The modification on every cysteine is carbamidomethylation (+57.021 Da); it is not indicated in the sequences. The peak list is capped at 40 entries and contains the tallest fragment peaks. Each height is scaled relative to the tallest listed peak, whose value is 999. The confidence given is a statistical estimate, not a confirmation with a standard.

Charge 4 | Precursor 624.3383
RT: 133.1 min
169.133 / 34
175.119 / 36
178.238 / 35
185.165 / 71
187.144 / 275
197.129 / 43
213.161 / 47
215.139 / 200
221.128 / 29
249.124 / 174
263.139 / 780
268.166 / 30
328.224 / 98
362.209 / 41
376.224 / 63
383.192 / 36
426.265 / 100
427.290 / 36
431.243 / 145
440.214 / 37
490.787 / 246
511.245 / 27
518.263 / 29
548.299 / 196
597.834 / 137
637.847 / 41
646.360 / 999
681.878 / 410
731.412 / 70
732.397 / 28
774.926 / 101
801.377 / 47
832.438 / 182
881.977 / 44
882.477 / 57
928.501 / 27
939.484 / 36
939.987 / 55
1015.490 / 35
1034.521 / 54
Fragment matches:
mz,ion
175.119,y1 +R
426.265,y8^2
490.787,y9^2 +E
548.299,y10^2 +D
597.834,y11^2 +V
646.360,y12^2 +P
431.243,y12^3
681.878,y13^2 +A
731.412,y14^2 +V
774.926,y15^2 +S
832.438,y16^2 +D
881.977,y17^2 +V
939.484,y18^2 +D
1034.521,y19^2 +W[Trp->Kynurenin]
215.139,b2 +TI
328.224,b3 +L
427.290,b4 +V
732.397,b6 +W[Trp->Kynurenin]D
637.847,y12-NH3^2
197.129,b2-H2O
187.144,a2
185.165,int(LV-CO)
213.161,int(LV)
268.166,int(VAP)
383.192,int(APVD)
518.263,int(LVW[Trp->Kynurenin]D)
882.477,y17^2 13C
939.987,y18^2 13C
Proposed sequence: TILVW[Trp->Kynurenin]DVDSVAPVDEGPIGRPVR
Reliability: 90%
PTMs: oxidation to kynurenine on W5
Chemical formula: C111H180N30O35
Matched intensity: 74%
Cleavages seen: 15 of 22
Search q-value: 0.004
Stretches of unproven order: T1-I2, G16-V22

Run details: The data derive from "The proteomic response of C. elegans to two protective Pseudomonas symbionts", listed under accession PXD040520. Organism of origin: Caenorhabditis elegans. The enzyme used for digestion was trypsin. Precursors were fragmented using HCD; instrument: Orbitrap Fusion Lumos.